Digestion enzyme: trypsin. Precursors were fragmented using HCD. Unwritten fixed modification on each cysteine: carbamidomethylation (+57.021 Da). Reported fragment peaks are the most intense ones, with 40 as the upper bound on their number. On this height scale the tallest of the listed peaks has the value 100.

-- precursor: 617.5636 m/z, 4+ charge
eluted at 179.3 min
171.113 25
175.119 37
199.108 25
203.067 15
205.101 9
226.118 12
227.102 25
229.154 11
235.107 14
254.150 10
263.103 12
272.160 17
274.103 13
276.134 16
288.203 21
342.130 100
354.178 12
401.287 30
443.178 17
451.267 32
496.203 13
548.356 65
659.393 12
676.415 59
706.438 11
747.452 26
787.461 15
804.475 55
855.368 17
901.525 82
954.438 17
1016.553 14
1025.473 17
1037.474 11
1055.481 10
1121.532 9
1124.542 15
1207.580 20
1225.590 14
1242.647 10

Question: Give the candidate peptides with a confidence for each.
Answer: GLTMLDHEQVTPEDPGAQFLIR
How sure: firm, 99%
Competing matches: none close

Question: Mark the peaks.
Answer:
171.113  b2
175.119  y1
199.108  int. TP
226.118  int. PGA
227.102  int. PE
254.150  b3-H2O
272.160  b3
276.134  int. QF
288.203  y2
342.130  int. PED
354.178  int. PGAQ
401.287  y3
443.178  int. TPED
451.267  y8(2+)
496.203  int. PEDPG
548.356  y4
659.393  y5-NH3
676.415  y5
747.452  y6
804.475  y7
901.525  y8
1016.553  y9
1025.473  b9
1124.542  b10
1207.580  b11-H2O
1225.590  b11
1242.647  y11

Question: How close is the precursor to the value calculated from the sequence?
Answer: The computed m/z is 617.5626; the error is therefore +1.6 ppm.

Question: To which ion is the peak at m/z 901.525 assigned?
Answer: The peak at m/z 901.525 is y8: the last 8 residues (PGAQFLIR), charge 1+.

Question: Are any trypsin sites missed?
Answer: No site was missed.

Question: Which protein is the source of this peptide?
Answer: SUMO-activating enzyme subunit 1 (SAE1, Q9UBE0), residues 62 to 83.